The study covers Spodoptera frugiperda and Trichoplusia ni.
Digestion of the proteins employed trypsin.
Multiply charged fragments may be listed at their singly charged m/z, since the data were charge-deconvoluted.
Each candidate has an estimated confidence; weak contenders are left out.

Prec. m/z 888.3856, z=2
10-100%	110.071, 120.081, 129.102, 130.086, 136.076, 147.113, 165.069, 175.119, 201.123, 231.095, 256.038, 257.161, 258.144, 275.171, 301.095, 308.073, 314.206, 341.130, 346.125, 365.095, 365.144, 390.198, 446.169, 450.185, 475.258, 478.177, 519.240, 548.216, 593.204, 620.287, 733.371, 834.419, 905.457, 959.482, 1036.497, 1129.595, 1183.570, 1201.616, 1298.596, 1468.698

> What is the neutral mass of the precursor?
Multiplying (m/z − 1.00728) by 2 gives a neutral mass of 1774.757 Da.

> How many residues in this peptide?
The peptide has 15 residues.

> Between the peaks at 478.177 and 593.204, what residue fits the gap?
The separation is 115.027, consistent with aspartate (D) at residue mass 115.027.

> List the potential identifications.
M[Oxidation]C[Carbamidomethyl]GLDFMATITEDQK
Est. probability: 99%

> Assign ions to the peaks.
y1	147.113
y2	275.171
y3	390.198
y4	519.240
y5	620.287
y6	733.371
y7	834.419
y8	905.457
y9	1036.497
y10	1183.570
y11	1298.596
y13	1468.698
b2	308.073
b3	365.095
b4	478.177
b5	593.204
y1-18	129.102
y1-17	130.086
y2-18	257.161
y2-17	258.144
b3-64	301.095
a4	450.185
int TE	231.095
int TED	346.125
int C[Carbamidomethyl]GLD	446.169
F immonium	120.081

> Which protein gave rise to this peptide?
SFRICE_005808 (LOC118268758, A0A2H1VWJ8, Spodoptera frugiperda), residues 460 to 474.

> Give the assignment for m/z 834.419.
m/z 834.419 is identified as y7, representing the last 7 residues (TITEDQK), charge 1+.